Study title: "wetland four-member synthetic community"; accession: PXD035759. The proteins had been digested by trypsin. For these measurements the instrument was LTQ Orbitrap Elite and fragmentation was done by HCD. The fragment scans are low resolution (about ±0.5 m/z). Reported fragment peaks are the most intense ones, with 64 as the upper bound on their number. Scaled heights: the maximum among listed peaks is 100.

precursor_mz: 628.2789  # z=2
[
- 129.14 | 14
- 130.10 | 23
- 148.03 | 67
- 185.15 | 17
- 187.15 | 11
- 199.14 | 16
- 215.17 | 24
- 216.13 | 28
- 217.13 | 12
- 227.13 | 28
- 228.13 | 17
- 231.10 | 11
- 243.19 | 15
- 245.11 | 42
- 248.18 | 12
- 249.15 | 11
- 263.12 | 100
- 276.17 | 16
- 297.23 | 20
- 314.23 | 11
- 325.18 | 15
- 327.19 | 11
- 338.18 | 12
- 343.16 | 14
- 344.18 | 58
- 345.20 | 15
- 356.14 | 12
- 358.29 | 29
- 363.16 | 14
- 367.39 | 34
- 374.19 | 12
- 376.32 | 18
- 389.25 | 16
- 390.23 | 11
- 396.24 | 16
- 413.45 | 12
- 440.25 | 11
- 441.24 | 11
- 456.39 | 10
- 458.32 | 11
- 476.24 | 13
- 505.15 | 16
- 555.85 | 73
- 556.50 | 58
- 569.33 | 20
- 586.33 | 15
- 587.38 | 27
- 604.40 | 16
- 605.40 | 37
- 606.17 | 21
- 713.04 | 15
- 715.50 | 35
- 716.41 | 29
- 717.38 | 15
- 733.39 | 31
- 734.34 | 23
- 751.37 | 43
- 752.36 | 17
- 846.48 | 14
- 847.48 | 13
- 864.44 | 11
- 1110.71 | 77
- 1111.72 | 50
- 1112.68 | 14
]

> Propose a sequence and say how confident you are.
QFINTM[+15.9949]IEDE (firm)

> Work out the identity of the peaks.
130.10 y1-H2O
148.03 y1
248.18 a2
263.12 y2
276.17 b2
374.19 y3-H2O
389.25 b3
505.15 y4
586.33 b5-H2O
587.38 b5-NH3
604.40 b5
733.39 b6-H2O
751.37 b6
752.36 b6 13C
846.48 b7-H2O
864.44 b7

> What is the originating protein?
Knr4/Smi1-like domain-containing protein (Ccel_1495, B8I222, Ruminiclostridium cellulolyticum), residues 145 to 154.

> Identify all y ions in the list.
y1, y2 and y4.

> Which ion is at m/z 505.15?
m/z 505.15 is due to y4, that is, the last 4 residues (IEDE), charge 1+.